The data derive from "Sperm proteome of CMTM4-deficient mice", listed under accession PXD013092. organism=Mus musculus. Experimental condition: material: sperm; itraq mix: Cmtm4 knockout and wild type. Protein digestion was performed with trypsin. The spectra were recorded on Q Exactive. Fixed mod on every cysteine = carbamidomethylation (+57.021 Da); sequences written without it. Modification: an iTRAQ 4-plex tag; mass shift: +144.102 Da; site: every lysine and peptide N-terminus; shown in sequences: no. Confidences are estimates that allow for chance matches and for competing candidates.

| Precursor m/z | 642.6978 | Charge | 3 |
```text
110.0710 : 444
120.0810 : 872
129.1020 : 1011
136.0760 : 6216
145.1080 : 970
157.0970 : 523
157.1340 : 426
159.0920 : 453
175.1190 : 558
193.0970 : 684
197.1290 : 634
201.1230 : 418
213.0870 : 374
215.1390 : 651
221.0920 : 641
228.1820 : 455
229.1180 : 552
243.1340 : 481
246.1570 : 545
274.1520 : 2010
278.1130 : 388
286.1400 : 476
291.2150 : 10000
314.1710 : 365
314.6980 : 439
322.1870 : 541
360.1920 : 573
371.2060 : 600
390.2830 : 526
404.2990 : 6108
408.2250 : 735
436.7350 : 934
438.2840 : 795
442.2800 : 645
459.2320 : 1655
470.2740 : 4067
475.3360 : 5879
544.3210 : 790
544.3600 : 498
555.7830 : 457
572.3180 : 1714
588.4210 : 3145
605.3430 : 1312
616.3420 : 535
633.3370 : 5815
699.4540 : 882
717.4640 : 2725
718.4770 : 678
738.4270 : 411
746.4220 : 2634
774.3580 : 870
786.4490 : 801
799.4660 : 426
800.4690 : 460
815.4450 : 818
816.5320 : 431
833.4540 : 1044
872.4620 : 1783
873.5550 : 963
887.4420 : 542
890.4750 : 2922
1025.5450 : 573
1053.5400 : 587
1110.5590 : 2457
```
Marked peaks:
291.2150: y1 +K
404.2990: y2 +I
475.3360: y3 +A
588.4210: y4 +L
717.4640: y5 +E
816.5320: y6 +V
873.5550: y7 +G
274.1520: b1 +E
371.2060: b2 +P
470.2740: b3 +V
633.3370: b4 +Y
746.4220: b5 +L
833.4540: b6 +S
890.4750: b7 +G
1053.5400: b8 +Y
1110.5590: b9 +G
699.4540: y5-18
815.4450: b6-18
872.4620: b7-18
246.1570: a1
442.2800: a3
605.3430: a4
1025.5450: a8
129.1020: internal GV-28
157.0970: internal GV
193.0970: internal GY-28
197.1290: internal PV
201.1230: internal LS
215.1390: internal EL-28
221.0920: internal GY
229.1180: internal VE
243.1340: internal EL
278.1130: internal GYG
286.1400: internal GVE
314.1710: internal ELA
360.1920: internal PVY
136.0760: imm(Y)
145.1080: intact tag
Proposed sequence: EPVYLSGYGVELAIK
Conf.: high
Formula: C85[13C]6H144N18[15N]2O25; Explained intensity: 81%; Cleavages seen: 14 of 14; Protein match: UDP-glucose:glycoprotein glucosyltransferase 1 (Uggt1, Q6P5E4); Organism: Mus musculus; Measured neutral mass: 1925.072 Da; Stretches of unproven order: none